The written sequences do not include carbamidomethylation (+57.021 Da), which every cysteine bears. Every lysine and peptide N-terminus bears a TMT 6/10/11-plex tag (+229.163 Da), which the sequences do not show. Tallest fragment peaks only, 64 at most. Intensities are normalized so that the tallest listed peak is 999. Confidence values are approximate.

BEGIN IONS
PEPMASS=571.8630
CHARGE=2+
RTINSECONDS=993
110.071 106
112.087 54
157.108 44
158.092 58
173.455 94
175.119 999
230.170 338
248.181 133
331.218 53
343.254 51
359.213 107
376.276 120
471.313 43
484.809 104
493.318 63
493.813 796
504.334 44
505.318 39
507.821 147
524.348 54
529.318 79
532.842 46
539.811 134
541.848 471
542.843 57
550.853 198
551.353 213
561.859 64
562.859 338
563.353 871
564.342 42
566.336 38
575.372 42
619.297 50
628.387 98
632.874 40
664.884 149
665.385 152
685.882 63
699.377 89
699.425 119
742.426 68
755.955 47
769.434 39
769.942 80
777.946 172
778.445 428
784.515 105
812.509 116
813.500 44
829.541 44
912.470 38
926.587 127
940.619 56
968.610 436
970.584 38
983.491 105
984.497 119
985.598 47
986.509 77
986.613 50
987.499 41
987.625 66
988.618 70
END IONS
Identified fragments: 175.119 = y1, 331.218 = y2, 784.515 = y7, 359.213 = b1, 529.318 = b3, 628.387 = b4, 699.425 = b5, 812.509 = b6, 968.610 = b7, 484.809 = b7(2+), 157.108 = y1-18, 158.092 = y1-17, 940.619 = a7, 562.859 = p-18(2+), 563.353 = p-17(2+), 112.087 = R-17 immonium, 230.170 = whole tag
Call: EGIVALRR
Estimated probability: 0.98
Molecular formula: C47[13C]4H92N15[15N]O13
Calculated monoisotopic mass: 1141.7134 Da
Matched intensity: 43%
Backbone bonds with an ion: 6 of 7

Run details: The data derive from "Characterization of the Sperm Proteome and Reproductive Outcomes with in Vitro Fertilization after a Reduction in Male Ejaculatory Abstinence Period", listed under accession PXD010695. This one is from Homo sapiens. The protease here was trypsin. Mass spectrometer: Orbitrap Fusion. Fragmentation method: HCD.